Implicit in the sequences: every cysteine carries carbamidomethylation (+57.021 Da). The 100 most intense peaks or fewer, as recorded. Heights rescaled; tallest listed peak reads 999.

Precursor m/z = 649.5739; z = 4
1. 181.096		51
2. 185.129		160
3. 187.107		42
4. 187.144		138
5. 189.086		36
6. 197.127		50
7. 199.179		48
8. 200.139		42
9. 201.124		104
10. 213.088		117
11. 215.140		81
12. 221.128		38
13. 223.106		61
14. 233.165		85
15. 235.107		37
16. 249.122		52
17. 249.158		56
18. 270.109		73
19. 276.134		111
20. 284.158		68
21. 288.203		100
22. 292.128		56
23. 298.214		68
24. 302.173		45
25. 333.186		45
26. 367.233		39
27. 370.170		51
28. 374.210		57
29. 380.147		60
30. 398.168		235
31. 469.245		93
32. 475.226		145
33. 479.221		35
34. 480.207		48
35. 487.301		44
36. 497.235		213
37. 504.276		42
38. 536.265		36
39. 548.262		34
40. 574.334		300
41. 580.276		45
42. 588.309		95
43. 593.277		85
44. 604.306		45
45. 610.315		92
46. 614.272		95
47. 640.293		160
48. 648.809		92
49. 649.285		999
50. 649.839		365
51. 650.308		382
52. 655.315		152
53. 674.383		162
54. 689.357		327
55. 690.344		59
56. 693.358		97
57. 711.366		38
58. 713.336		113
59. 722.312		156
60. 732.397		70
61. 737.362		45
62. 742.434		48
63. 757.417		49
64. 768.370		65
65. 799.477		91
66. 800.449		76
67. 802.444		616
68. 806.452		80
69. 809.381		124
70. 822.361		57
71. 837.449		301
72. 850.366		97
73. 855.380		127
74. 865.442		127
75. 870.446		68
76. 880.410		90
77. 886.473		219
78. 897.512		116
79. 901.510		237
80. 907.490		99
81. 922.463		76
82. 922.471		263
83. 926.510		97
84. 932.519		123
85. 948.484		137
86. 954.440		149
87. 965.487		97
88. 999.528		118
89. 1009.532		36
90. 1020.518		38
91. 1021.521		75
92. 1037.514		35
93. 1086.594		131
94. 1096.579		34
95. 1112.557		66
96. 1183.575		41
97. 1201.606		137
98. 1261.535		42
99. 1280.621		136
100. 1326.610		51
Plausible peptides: {"YQGQHVPGSPFQFTVGPLGEGGAHK": 0.90}
Modified residues: none; Formula: C118H171N33O34; Theoretical neutral mass: 2594.2666 Da; Backbone bonds with an ion: 11 of 24; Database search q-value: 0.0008; Protein match: Filamin-A isoform X1 (flna, A0A8M3AYA1); Residues: 2122-2146
Ions assigned:
922.471  y10
655.315  y7
954.440  b9
865.442  y9
713.336  b6
850.366  b8-NH3
614.272  b5
469.245  y5
1021.521  y11
690.344  y14-H2O(2+)
292.128  b2
1326.610  b12
737.362  b13(2+)
580.276  y6-H2O

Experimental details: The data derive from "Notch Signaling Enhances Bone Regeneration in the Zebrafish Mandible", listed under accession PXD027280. The sample was obtained from Danio rerio. The study asks how Notch signaling affects bone regeneration after mandibular injury in zebrafish, using pharmacological Notch inhibition and conditional transgenic Notch stimulation. Proteomics of the regenerating mandible tissue was used to examine how Notch shapes the metabolic landscape of the callus. Conditions of this sample: material: regenerating mandible tissue. Digestion: trypsin. Spectra from Q Exactive HF. Where isotope peaks gave a fragment's charge, it was converted to its singly charged m/z.